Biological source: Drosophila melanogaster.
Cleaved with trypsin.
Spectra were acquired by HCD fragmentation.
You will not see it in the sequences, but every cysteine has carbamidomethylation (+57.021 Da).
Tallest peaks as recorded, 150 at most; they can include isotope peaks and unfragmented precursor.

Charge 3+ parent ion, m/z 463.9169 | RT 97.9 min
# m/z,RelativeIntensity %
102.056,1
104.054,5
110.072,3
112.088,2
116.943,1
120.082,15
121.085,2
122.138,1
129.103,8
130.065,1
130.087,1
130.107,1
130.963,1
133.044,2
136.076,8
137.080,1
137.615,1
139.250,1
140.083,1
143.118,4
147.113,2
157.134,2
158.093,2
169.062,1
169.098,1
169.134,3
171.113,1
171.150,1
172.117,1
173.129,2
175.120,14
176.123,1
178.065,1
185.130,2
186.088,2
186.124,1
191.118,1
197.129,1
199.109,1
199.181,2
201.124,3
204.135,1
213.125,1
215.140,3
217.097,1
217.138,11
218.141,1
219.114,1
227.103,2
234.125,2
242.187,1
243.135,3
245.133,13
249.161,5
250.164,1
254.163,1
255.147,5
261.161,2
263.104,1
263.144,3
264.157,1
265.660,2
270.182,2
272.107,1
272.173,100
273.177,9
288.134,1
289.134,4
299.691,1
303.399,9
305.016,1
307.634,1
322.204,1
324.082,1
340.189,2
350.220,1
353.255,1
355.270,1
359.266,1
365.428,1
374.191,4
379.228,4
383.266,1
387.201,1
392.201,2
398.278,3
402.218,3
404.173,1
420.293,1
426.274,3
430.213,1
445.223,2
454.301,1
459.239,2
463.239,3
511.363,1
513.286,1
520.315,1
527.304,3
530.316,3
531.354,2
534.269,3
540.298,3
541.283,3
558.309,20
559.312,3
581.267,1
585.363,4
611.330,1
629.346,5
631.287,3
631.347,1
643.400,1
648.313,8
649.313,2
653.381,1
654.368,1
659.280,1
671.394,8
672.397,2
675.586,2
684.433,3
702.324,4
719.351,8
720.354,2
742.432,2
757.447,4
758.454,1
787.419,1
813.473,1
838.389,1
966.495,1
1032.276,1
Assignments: 175.12 (y1 +R), 272.17 (y2 +P), 387.20 (y3 +D), 534.27 (y4 +F), 648.31 (y5 +N), 719.35 (y6 +A), 289.13 (b2 +CK), 402.22 (b3 +L), 459.24 (b4 +G), 558.31 (b5 +V), 671.39 (b6 +I), 742.43 (b7 +A), 158.09 (y1-NH3), 254.16 (y2-H2O), 255.15 (y2-NH3), 631.29 (y5-NH3), 702.32 (y6-NH3), 272.11 (b2-NH3), 540.30 (b5-H2O), 541.28 (b5-NH3), 653.38 (b6-H2O), 654.37 (b6-NH3), 133.04 (a1), 530.32 (a5), 643.40 (a6), 143.12 (int. LG-CO), 157.13 (int. IA-CO), 171.11 (int. LG), 185.13 (int. IA), 186.09 (int. AN), 242.19 (int. KL), 263.10 (int. FD), 270.18 (int. LGV), 383.27 (int. LGVI), 398.28 (int. KLGV), 112.09 (imm R-NH3), 120.08 (imm F), 121.09 (imm F iso1), 176.12 (y1 iso1), 273.18 (y2 iso1), 559.31 (b5 iso1), 649.31 (y5 iso1), 672.40 (b6 iso1), 720.35 (y6 iso1)
Candidate: CKLGVIANFDPR 0.99
Formula: C61H100N18O17S
Monoisotopic mass: 1388.7235 Da
Precursor error: +3.9 ppm
Explained intensity: 58%
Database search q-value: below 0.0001
Protein: Rhythmically expressed gene 2 protein (Reg-2, Q94915)
Residues: 136-147